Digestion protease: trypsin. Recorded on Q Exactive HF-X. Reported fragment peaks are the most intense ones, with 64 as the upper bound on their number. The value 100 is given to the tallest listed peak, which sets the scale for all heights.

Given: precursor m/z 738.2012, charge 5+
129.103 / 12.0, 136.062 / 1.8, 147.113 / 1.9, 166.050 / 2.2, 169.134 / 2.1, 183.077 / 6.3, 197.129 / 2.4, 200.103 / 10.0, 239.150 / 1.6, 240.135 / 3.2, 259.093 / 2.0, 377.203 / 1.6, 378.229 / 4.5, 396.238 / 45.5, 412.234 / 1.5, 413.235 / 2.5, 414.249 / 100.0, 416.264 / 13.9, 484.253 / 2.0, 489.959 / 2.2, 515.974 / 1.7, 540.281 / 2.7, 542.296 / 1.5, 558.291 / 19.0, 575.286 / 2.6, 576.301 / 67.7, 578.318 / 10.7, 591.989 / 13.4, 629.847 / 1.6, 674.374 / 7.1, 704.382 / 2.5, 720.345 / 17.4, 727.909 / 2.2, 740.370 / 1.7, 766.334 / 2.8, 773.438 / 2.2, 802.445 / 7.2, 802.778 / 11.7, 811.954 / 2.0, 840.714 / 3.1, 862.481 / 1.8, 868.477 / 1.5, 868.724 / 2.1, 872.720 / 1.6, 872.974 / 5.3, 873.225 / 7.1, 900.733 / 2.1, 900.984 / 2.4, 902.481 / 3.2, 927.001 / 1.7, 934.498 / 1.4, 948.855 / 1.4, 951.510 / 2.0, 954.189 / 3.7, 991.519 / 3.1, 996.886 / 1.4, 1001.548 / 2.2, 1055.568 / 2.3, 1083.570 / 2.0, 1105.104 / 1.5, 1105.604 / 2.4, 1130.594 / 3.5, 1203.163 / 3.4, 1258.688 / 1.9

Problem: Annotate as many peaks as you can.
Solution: 147.113 -> y1 +K, 377.203 -> y3 +TE, 674.374 -> y6 +PVT, 773.438 -> y7 +V, 902.481 -> y8 +E, 1001.548 -> y9 +V, 1130.594 -> y10 +E, 1258.688 -> y11 +K, 629.847 -> y11 2+, 727.909 -> y13 2+ +PV, 811.954 -> y15 2+ +PA, 862.481 -> y16 2+ +T, 927.001 -> y17 2+ +E, 991.519 -> y18 2+ +E, 1055.568 -> y19 2+ +K, 1105.104 -> y20 2+ +V, 1203.163 -> y22 2+ +PV, 802.445 -> y22 3+, 954.189 -> y27 3+, 996.886 -> y28 3+ +K, 200.103 -> b2 +AQ, 129.103 -> y1-H2O, 183.077 -> b2-NH3, 802.778 -> y22 3+ M+1, 1105.604 -> y20 2+ M+1

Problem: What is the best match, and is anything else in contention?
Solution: AQEEIQKPTASVPVVKEETPAPVKEVEVPVTTEK
Probability correct: 99%
Not ruled out: none

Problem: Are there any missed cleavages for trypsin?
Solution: 2, located after K16 and K24.